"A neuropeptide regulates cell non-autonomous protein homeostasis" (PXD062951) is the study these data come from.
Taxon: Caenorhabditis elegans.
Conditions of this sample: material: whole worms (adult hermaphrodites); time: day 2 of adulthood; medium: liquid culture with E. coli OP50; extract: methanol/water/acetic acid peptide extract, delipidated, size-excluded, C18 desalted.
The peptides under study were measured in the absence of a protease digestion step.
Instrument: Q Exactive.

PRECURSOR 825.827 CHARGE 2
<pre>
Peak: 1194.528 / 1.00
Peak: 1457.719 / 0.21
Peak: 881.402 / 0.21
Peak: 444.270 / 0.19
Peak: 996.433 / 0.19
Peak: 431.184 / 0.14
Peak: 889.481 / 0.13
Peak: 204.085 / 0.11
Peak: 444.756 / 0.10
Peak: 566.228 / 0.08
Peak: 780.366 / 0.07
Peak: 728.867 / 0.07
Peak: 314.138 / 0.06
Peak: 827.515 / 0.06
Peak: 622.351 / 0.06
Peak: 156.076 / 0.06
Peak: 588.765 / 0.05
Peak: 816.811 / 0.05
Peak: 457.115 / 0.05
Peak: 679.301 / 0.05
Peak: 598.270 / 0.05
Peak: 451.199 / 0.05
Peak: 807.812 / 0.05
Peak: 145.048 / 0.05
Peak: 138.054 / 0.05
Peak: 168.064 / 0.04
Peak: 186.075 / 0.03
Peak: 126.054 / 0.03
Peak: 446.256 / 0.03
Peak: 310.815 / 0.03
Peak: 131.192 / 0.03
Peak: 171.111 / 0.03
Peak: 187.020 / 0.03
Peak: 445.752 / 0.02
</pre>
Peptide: [-17.0265]-QDDDPTDTTIDHTGH (0.99)
PTMs: cyclisation to pyroglutamate on the N-terminus | Molecular formula: C66H95N19O31 | Calculated mass: 1649.6441 Da | Bonds covered: 9 of 14 | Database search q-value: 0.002 | Protein match: Filaggrin-like (CELE_F40F8.5, H2L2A2) | Taxon: Caenorhabditis elegans | Precursor neutral mass: 1649.639 Da | Order not fixed by the main ion series: Q1-D4, P5-T6, T13-G14
Interpreted peaks: 156.076 y1, 314.138 y3, 451.199 y4, 457.115 b4, 566.228 y5, 588.765 y11-H2O++, 679.301 y6, 780.366 y7, 816.811 parent-H2O++, 881.402 y8, 996.433 y9, 1194.528 y11